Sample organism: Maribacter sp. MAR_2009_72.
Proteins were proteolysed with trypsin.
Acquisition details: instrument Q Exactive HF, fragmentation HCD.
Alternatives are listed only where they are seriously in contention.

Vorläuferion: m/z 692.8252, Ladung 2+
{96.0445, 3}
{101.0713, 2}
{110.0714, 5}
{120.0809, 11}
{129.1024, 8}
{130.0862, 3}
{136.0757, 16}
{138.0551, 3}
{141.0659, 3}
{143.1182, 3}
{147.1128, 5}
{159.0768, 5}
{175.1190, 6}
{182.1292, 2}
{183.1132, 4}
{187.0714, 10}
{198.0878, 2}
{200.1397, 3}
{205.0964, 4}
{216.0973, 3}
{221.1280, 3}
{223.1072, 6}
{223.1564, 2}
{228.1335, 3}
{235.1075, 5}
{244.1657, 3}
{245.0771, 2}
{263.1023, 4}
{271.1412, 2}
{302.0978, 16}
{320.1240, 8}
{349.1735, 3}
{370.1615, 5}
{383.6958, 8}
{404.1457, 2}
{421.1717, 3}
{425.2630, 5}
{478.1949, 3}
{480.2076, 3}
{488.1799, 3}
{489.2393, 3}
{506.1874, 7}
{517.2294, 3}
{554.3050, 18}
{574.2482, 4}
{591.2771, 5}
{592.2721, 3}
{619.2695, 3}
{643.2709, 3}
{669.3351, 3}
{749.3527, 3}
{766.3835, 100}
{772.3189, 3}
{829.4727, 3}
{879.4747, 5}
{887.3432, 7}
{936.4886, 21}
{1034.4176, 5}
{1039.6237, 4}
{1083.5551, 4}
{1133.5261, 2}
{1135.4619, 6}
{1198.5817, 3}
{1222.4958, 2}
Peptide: GEDFGIPDEHIR, 0.99
Elemental formula: C60H89N17O21; Bonds covered: 9 of 11; Source protein: Na(+)-translocating NADH-quinone reductase subunit F (nqrF, A0ABY0U1D3); Observed mass: 1383.636 Da; Termini: one end was not made by the enzyme
Peaks accounted for: 110.0714 imm H; 120.0809 imm F; 159.0768 a2; 175.1190 y1; 187.0714 b2; 205.0964 int. FG; 235.1075 int. DF-28; 245.0771 int. ED; 263.1023 int. DF; 302.0978 b3; 320.1240 int. DFG; 383.6958 y6^2+; 425.2630 y3; 478.1949 a5; 488.1799 b5-18; 506.1874 b5; 554.3050 y4; 591.2771 y10-17^2+; 592.2721 int. PDEHI; 619.2695 b6; 669.3351 y5; 749.3527 y6-17; 766.3835 y6; 879.4747 y7; 936.4886 y8; 1083.5551 y9; 1198.5817 y10